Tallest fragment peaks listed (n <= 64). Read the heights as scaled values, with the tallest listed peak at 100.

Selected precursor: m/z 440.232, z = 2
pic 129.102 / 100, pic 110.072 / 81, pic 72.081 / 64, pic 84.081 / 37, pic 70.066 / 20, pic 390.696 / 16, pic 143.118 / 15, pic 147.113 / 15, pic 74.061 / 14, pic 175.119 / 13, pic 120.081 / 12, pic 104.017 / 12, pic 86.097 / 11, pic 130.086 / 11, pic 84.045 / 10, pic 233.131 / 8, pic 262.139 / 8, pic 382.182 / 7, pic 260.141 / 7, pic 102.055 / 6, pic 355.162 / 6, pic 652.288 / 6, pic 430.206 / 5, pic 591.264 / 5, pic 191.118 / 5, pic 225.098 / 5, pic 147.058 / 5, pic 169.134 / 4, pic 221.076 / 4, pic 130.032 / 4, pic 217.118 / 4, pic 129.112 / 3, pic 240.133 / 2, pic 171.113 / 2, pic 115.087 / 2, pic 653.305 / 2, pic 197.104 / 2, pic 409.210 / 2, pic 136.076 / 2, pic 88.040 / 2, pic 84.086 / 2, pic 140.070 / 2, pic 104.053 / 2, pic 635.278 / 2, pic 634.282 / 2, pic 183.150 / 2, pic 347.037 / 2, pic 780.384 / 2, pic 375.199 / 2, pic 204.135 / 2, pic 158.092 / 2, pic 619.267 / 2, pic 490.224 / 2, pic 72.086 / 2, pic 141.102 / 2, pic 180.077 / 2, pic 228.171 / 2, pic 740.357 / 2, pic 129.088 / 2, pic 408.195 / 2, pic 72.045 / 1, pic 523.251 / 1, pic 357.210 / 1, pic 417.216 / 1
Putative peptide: VKENFDK, 0.99
Mods: none
Molecular formula: C39H62N10O13
Calculated mass: 878.4498 Da
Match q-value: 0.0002
Peak annotations: 129.10 (y1-H2O), 72.08 (Imm-V), 84.08 (Imm-K-NH3), 390.70 (y6^2+), 147.11 (y1), 120.08 (Imm-F), 130.09 (y1-NH3), 84.05 (Imm-E-H2O), 262.14 (y2), 382.18 (y6-NH3^2+), 102.06 (Imm-E), 652.29 (y5), 409.21 (y3), 88.04 (Imm-D), 635.28 (y5-NH3), 634.28 (y5-H2O), 780.38 (y6), 228.17 (b2), 523.25 (y4), 357.21 (b3)

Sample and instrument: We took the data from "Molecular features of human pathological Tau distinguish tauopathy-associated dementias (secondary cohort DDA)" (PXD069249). Derived from Homo sapiens. Brain homogenised, sarkosyl-insoluble fraction isolated, FASP digestion with trypsin, C18 desalting; nanoLC (120 min gradient, C18) on Q Exactive, label-free DDA with HCD. Digestion: trypsin. The fragmentation method was HCD, and the measurements were made on Q Exactive HF.